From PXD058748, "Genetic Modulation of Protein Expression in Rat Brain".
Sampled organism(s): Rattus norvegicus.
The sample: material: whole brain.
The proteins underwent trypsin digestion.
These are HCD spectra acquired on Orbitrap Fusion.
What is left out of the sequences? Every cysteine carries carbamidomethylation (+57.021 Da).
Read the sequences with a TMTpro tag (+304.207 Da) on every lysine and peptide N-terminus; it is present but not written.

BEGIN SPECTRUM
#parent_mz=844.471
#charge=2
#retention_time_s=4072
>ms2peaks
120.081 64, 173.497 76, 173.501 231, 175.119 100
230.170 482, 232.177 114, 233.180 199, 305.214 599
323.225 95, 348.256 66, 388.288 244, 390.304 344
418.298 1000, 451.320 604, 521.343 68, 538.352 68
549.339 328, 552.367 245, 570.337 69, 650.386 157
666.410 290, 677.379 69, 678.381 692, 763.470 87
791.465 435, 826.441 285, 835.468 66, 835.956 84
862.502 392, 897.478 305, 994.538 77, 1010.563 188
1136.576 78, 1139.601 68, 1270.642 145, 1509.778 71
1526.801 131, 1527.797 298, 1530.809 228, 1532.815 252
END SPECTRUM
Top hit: LMELACNTK
Reliability: very high
Alternative assignments: none in contention
Elemental formula: C60[13C]14H128N14[15N]4O21S2 | Calculated monoisotopic mass: 1686.9294 Da | Bond coverage: 8 of 8 | Measured neutral mass: 1686.927 Da | Order taken from the database: none
Fragment ions:
- 418.298: b1
- 678.381: b3
- 451.320: y1
- 305.214: cleaved tag
- 791.465: b4
- 862.502: b5
- 390.304: a1
- 549.339: b2
- 897.478: y5
- 666.410: y3
- 826.441: y4
- 552.367: y2
- 1010.563: y6
- 650.386: a3
- 1270.642: y8
- 763.470: a4
- 835.956: precursor-NH3++
- 1136.576: b7
- 521.343: a2
- 1139.601: y7
- 835.468: precursor-H2O++